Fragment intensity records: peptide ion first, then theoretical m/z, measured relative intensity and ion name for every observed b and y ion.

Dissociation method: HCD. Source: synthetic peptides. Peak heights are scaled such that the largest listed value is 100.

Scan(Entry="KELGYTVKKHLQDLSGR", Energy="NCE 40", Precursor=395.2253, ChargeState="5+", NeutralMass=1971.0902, MZ=[319.172, 232.140, 175.119, 258.145, 428.250, 160.090, 371.229, 432.257, 547.283, 591.314, 433.259, 675.342, 788.426], rel_int=[100, 69, 46, 7, 7, 5, 5, 5, 3, 3, 2, 2, 2], ann=["y3", "y2", "y1", "b2", "b4", "y3^2+", "b3", "y4", "y5", "b5", "b11^3+", "y6", "y7"])

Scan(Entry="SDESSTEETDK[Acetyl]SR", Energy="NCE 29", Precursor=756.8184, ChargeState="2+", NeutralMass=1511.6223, MZ=[777.374, 1007.464, 906.416, 1094.496, 1181.528, 648.331, 203.066, 332.109, 547.283, 419.141, 432.257, 262.151, 175.119, 655.789], rel_int=[100, 93, 91, 85, 76, 62, 58, 49, 26, 25, 22, 17, 7, 5], ann=["y6", "y8", "y7", "y9", "y10", "y5", "b2", "b3", "y4", "b4", "y3", "y2", "y1", "y11^2+"])

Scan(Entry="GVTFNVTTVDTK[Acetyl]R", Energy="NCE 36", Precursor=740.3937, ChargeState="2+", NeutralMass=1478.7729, MZ=[862.463, 446.272, 761.415, 1075.574, 961.531, 561.299, 258.145, 175.119, 660.367, 157.097, 1222.643, 345.224, 1323.690, 405.213, 618.325], rel_int=[100, 42, 37, 35, 31, 20, 18, 16, 16, 12, 11, 5, 4, 2, 2], ann=["y7", "y3", "y6", "y9", "y8", "y4", "b3", "y1", "y5", "b2", "y10", "y2", "y11", "b4", "b6"])

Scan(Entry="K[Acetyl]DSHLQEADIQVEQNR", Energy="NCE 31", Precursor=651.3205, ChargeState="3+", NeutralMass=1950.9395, MZ=[645.331, 1066.480, 773.390, 546.263, 533.744, 440.712, 751.373, 417.220, 623.315, 880.416, 1179.564, 951.453, 1001.501, 886.474, 376.190, 476.230, 175.119, 510.231, 289.162, 1307.623, 1072.538, 286.140, 323.169, 590.286, 654.315, 387.199, 443.741], rel_int=[100, 96, 72, 67, 54, 29, 24, 22, 20, 19, 17, 16, 14, 13, 12, 12, 8, 8, 6, 6, 4, 2, 2, 2, 2, 1, 1], ann=["y5", "b9", "y6", "y4", "b9^2+", "b7^2+", "b6", "y3", "b5", "b7", "b10", "b8", "y8", "y7", "b6^2+", "b8^2+", "y1", "b4", "y2", "b11", "y9", "b2", "y5^2+", "b10^2+", "b11^2+", "y6^2+", "y7^2+"])

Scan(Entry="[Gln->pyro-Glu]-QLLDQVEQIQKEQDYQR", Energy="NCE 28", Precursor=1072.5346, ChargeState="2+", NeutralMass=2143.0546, MZ=[581.293, 466.241, 680.361, 838.369, 846.421, 453.234, 1094.522, 709.326, 966.464, 338.207, 175.119, 1464.708, 809.404, 1207.607, 732.857, 1050.547, 1335.665, 303.178, 903.935, 782.392, 668.336, 1563.776, 937.463, 960.477, 1678.828, 1435.743, 604.307, 225.123], rel_int=[100, 98, 85, 58, 54, 53, 50, 37, 36, 29, 27, 27, 24, 24, 20, 18, 18, 15, 15, 14, 13, 8, 7, 7, 7, 6, 2, 1], ann=["b5", "y3", "b6", "y6", "y13^2+", "b4", "y8", "y5", "y7", "b3", "y1", "y11", "b7", "y9", "y11^2+", "b9", "y10", "y2", "y14^2+", "y12^2+", "y10^2+", "y12", "b8", "y15^2+", "b14", "b12", "y9^2+", "b2"])

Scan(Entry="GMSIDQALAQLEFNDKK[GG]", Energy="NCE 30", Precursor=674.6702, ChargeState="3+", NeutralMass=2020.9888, MZ=[765.389, 894.432, 1007.516, 189.069, 618.321, 276.101, 1206.611, 389.251, 504.278, 817.413, 917.471, 261.156, 1135.574, 1319.695, 383.198, 703.308, 1015.488, 816.392, 1390.733, 568.291, 603.809, 660.351, 695.870, 873.955, 887.429, 759.899, 389.185, 447.719, 632.271, 1128.572], rel_int=[100, 85, 64, 54, 52, 46, 42, 33, 29, 26, 26, 25, 25, 16, 11, 11, 11, 9, 8, 7, 7, 7, 7, 7, 7, 6, 3, 3, 3, 2], ann=["y5", "y6", "y7", "b2", "y4", "b3", "y9", "y2", "y3", "y13^2+", "y15^2+", "y1", "y8", "y10", "y5^2+", "b7", "b10", "b8", "y11", "y8^2+", "y9^2+", "y10^2+", "y11^2+", "y14^2+", "b9", "y12^2+", "b4", "y6^2+", "b6", "b11"])

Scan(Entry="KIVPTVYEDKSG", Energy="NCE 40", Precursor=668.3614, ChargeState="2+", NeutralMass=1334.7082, MZ=[341.255, 291.166, 242.186, 406.193, 698.299, 995.468, 163.071, 535.236, 797.368, 498.238, 638.424, 898.415], rel_int=[100, 60, 47, 47, 33, 33, 20, 20, 13, 7, 7, 7], ann=["b3", "y3", "b2", "y4", "y6", "y9", "y2", "y5", "y7", "y9^2+", "b6", "y8"])

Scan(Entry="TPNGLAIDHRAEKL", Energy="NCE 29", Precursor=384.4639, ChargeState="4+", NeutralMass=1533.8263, MZ=[377.222, 434.735, 526.796, 370.172, 491.277, 483.256, 868.464, 753.437, 260.197, 611.849, 554.293, 668.870, 132.102, 199.108, 327.854, 616.378, 251.817, 478.600, 351.533, 583.338, 460.277, 1052.585, 290.159, 313.151, 981.548, 308.692], rel_int=[100, 86, 77, 60, 47, 24, 23, 21, 16, 15, 13, 13, 11, 11, 9, 9, 8, 8, 7, 6, 5, 4, 3, 3, 3, 2], ann=["y6^2+", "y7^2+", "y9^2+", "b4", "y8^2+", "b5", "y7", "y6", "y2", "y11^2+", "b6", "y12^2+", "y1", "b2", "y8^3+", "y5", "y6^3+", "y13^3+", "y9^3+", "y10^2+", "y4", "y9", "y7^3+", "b3", "y8", "y5^2+"])

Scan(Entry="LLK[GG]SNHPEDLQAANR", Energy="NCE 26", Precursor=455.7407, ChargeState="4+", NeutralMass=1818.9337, MZ=[431.236, 574.788, 631.330, 360.199, 289.162, 695.360, 575.784, 227.175, 559.295, 469.313, 175.119, 807.447, 216.122, 730.878, 180.603, 383.528, 517.275, 1148.569, 280.151, 507.254, 569.624, 531.929], rel_int=[100, 87, 59, 50, 18, 17, 14, 8, 7, 6, 5, 5, 4, 4, 3, 3, 3, 3, 2, 2, 2, 1], ann=["y4", "b9^2+", "b10^2+", "y3", "y2", "b11^2+", "y10^2+", "b2", "y5", "b3", "y1", "b6", "y4^2+", "b12^2+", "y3^2+", "b9^3+", "b8^2+", "b9", "y5^2+", "y9^2+", "y14^3+", "y13^3+"])

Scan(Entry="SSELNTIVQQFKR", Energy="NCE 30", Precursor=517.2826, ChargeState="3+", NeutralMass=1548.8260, MZ=[567.325, 805.468, 623.867, 688.388, 706.399, 510.303, 175.071, 578.341, 459.780, 918.552, 304.114, 403.238, 731.904, 175.119, 1019.600, 450.282, 1133.643, 303.214, 353.703, 417.198, 632.289], rel_int=[100, 93, 86, 81, 54, 46, 45, 29, 28, 28, 27, 27, 23, 22, 16, 15, 8, 7, 6, 5, 2], ann=["y9^2+", "y6", "y10^2+", "y11^2+", "y5", "y8^2+", "b2", "y4", "y7^2+", "y7", "b3", "y6^2+", "y12^2+", "y1", "y8", "y3", "y9", "y2", "y5^2+", "b4", "b6"])